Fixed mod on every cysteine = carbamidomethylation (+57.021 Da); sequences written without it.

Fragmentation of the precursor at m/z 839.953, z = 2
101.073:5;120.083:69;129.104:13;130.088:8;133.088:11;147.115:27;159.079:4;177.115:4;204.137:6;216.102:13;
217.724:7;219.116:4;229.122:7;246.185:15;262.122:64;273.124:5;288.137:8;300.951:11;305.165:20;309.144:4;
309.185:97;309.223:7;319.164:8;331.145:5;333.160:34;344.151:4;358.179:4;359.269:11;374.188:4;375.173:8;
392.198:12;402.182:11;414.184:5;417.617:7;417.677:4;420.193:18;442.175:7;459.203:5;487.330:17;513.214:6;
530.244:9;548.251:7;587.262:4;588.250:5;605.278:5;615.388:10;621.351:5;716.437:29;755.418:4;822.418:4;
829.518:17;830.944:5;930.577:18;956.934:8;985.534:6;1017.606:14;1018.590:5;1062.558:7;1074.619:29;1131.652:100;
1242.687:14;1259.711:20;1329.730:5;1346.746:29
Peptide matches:
#1 GGFASQGGSTLTQQLVK	confident
Calculated mass: 1677.8686 Da; Matched intensity: 72%; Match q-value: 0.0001; Stretches of unproven order: G1-F3
What each peak is:
101.073:5 = imm. Q;120.083:69 = imm. F;129.104:13 = y1-H2O+;130.088:8 = y1-NH3+;133.088:11 = n/a;147.115:27 = y1+;159.079:4 = internal-AS;177.115:4 = n/a;204.137:6 = n/a;216.102:13 = internal-SQ;
217.724:7 = n/a;219.116:4 = internal-FA;229.122:7 = n/a;246.185:15 = y2+;262.122:64 = b3+;273.124:5 = internal-SQG;288.137:8 = n/a;300.951:11 = n/a;305.165:20 = a4+;309.144:4 = n/a;
309.185:97 = n/a;309.223:7 = n/a;319.164:8 = n/a;331.145:5 = n/a;333.160:34 = b4+;344.151:4 = n/a;358.179:4 = internal-TQQ;359.269:11 = y3+;374.188:4 = n/a;375.173:8 = n/a;
392.198:12 = a5+;402.182:11 = b5-H2O+;414.184:5 = n/a;417.617:7 = n/a;417.677:4 = n/a;420.193:18 = b5+;442.175:7 = n/a;459.203:5 = n/a;487.330:17 = y4+;513.214:6 = n/a;
530.244:9 = b6-H2O+;548.251:7 = b6+;587.262:4 = b7-H2O+;588.250:5 = b7-NH3+;605.278:5 = b7+;615.388:10 = y5+;621.351:5 = y12-H2O++;716.437:29 = y6+;755.418:4 = n/a;822.418:4 = n/a;
829.518:17 = y7+;830.944:5 = p-H2O++;930.577:18 = y8+;956.934:8 = n/a;985.534:6 = n/a;1017.606:14 = y9+;1018.590:5 = n/a;1062.558:7 = n/a;1074.619:29 = y10+;1131.652:100 = y11+;
1242.687:14 = y12-NH3+;1259.711:20 = y12+;1329.730:5 = y13-NH3+;1346.746:29 = y13+

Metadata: Sample details: material: bacterial cells; medium: meat simulation medium; time: exponential growth phase. The proteins underwent trypsin digestion. The instrument in this experiment was Q Exactive HF-X; ions were fragmented by HCD.